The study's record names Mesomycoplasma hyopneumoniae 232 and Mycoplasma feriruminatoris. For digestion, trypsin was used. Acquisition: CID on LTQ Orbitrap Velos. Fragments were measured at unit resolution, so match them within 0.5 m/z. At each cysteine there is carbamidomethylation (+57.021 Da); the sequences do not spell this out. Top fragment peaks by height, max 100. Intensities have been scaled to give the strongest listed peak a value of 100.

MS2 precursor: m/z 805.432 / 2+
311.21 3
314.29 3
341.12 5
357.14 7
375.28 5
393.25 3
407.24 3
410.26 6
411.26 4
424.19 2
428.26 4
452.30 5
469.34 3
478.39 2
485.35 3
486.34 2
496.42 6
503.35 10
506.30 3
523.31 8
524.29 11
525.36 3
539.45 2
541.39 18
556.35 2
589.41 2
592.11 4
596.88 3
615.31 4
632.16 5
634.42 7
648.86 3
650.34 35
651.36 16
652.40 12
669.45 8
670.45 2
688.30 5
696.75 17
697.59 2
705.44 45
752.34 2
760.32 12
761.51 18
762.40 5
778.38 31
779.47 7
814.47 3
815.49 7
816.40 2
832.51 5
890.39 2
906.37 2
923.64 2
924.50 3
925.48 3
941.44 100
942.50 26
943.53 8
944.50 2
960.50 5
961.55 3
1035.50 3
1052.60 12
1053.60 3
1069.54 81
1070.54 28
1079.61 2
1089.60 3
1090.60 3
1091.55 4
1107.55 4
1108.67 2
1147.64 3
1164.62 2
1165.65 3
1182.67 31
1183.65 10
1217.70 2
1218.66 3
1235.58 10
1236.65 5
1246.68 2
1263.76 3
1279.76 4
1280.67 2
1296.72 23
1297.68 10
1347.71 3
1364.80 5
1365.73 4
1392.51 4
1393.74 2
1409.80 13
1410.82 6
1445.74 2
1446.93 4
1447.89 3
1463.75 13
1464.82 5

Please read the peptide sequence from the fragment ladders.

The precursor is at m/z 805.432, its charge is 2+, and its neutral mass is 1608.849 Da.

Beginning at water plus a proton (19.018), read the y ions from the C-terminus:
y 375.28: +356.26 = residues left unassigned
y 503.35: +128.07 = K/Q
y 650.34: +146.99 = F
y 778.38: +128.04 = K/Q
y 941.44: +163.06 = Y
y 1069.54: +128.10 = K/Q
y 1182.67: +113.13 = L/I
y 1296.72: +114.05 = N
y 1409.80: +113.08 = L/I
Gap between the last y ion and the whole peptide (MH+): 200.06 = a gap (could be A + E, or L/I + S, or T + V, in either order)

b fragments, read from the N-terminus, starting with one proton (1.007):
b 314.29: +313.28 = residues left unassigned
b 428.26: +113.97 = N
b 541.39: +113.13 = L/I
b 669.45: +128.06 = K/Q
b 832.51: +163.06 = Y
b 960.50: +127.99 = K/Q
b 1107.55: +147.05 = F
b 1235.58: +128.03 = K/Q
b 1364.80: +129.22 = E
b 1463.75: +98.95 = V
Whole peptide (MH+, less water) minus the last b ion: 128.10 = K/Q

Reading, N- to C-terminus: [200.06]LNL(K/Q)Y(K/Q)F(K/Q)EV(K/Q) (unresolved stretches are given as masses). Read L as L or I.

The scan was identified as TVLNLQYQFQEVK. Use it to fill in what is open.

TV weighs 200.116, for the gap of 200.06.
Total: 1608.851 Da calculated, 1608.849 Da from the precursor.

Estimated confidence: 99%
Fragment matches:
375.28 y3
503.35 y4
650.34 y5
778.38 y6
941.44 y7
1069.54 y8
1182.67 y9
1296.72 y10
648.86 y10^2
1409.80 y11
705.44 y11^2
314.29 b3
428.26 b4
541.39 b5
669.45 b6
832.51 b7
960.50 b8
1107.55 b9
1235.58 b10
1364.80 b11
1463.75 b12
485.35 y4-H2O
761.51 y6-NH3
924.50 y7-NH3
1052.60 y8-NH3
1164.62 y9-H2O
1165.65 y9-NH3
410.26 b4-H2O
523.31 b5-H2O
524.29 b5-NH3
814.47 b7-H2O
815.49 b7-NH3
1089.60 b9-H2O
1090.60 b9-NH3
1217.70 b10-H2O
1218.66 b10-NH3
1347.71 b11-NH3
1445.74 b12-H2O
525.36 b5-NH3 13C
670.45 b6 13C
762.40 y6-NH3 13C
779.47 y6 13C
816.40 b7-NH3 13C
961.55 b8 13C
1053.60 y8-NH3 13C
1070.54 y8 13C
1108.67 b9 13C
1183.65 y9 13C
1236.65 b10 13C
1297.68 y10 13C
1365.73 b11 13C
1410.82 y11 13C
1464.82 b12 13C